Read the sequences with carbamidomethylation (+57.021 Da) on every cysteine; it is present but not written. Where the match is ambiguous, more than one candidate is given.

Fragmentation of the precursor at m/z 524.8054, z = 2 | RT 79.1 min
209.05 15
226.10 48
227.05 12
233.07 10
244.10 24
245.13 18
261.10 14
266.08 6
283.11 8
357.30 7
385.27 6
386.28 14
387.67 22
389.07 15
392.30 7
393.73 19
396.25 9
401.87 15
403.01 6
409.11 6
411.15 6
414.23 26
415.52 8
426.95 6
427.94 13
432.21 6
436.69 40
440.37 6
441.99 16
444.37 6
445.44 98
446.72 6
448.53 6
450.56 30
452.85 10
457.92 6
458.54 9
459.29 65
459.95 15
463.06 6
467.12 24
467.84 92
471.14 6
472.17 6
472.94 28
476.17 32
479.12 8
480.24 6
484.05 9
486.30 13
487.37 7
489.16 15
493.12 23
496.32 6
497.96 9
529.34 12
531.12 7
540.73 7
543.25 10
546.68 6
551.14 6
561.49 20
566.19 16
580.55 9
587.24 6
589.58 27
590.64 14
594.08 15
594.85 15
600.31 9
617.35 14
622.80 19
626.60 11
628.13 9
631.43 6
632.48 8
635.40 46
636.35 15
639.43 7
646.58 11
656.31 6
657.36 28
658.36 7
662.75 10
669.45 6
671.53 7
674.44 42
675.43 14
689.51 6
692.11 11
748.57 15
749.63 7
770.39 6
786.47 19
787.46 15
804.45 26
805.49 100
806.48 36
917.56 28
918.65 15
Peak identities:
- b2-H2O, 226.10
- b2, 244.10
- b3-H2O, 283.11
- y3, 392.30
- b4-H2O, 396.25
- b4, 414.23
- b8++, 459.29
- b5, 529.34
- y5-H2O, 617.35
- y5, 635.40
- y5 isotope, 636.35
- b6-H2O, 639.43
- b6, 657.36
- b6 isotope, 658.36
- y6, 748.57
- y6 isotope, 749.63
- b7-H2O, 786.47
- b7, 804.45
- y7, 805.49
- y7 isotope, 806.48
- b8, 917.56
- b8 isotope, 918.65
Suggested sequence: DKGIDKFLI [firm, 99%]
Modified residues: none
Elemental formula: C49H81N11O14
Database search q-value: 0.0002
Source protein: Uridylate kinase (SPCC1795.05c, O59771)
Position in protein: 81-89
Taxon: Schizosaccharomyces pombe
Order not fixed by the main ion series: D1-K2

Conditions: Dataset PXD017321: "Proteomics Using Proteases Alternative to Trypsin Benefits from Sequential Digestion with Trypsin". The biological source of the sample is Schizosaccharomyces pombe OY26. The sample: strain: oy26; material: whole cell lysate; extract: in-gel digest with AspN. The proteins underwent Asp-N digestion. Measured on LTQ Orbitrap Elite (CID). Low-resolution MS/MS; allow 0.5 m/z on fragment masses.